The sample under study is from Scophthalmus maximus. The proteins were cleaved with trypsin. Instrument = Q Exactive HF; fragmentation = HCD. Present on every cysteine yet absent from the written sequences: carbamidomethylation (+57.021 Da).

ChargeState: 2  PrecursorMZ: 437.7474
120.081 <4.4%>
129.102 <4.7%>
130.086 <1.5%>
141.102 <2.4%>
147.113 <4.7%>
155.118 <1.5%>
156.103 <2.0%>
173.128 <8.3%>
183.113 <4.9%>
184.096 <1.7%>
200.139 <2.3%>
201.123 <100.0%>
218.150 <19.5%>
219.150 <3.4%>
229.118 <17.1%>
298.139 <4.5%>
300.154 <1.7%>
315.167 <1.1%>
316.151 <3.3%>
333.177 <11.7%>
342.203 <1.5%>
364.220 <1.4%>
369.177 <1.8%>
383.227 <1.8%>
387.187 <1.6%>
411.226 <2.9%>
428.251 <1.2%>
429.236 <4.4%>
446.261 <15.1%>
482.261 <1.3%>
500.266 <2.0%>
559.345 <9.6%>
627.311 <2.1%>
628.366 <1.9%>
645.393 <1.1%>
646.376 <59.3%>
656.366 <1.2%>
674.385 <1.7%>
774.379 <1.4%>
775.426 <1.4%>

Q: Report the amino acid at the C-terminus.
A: It is lysine (K).

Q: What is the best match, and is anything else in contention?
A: DLSIIDAK
Confidence in the match: almost certain

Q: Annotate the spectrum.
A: y1-H2O = 129.102, y1-NH3 = 130.086, y1 = 147.113, y2-H2O = 200.139, a2 = 201.123, y2 = 218.150, b2 = 229.118, b3-H2O = 298.139, internal IDA = 300.154, y3-H2O = 315.167, b3 = 316.151, y3 = 333.177, internal IID = 342.203, b4-H2O = 411.226, y4-H2O = 428.251, b4 = 429.236, y4 = 446.261, y5 = 559.345, y6-H2O = 628.366, y6 = 646.376

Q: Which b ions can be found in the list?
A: b2, b3 and b4.

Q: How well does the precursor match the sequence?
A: Theoretical m/z 437.7477; mass error -0.6 ppm.

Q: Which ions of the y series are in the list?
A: y1, y2, y3, y4, y5 and y6.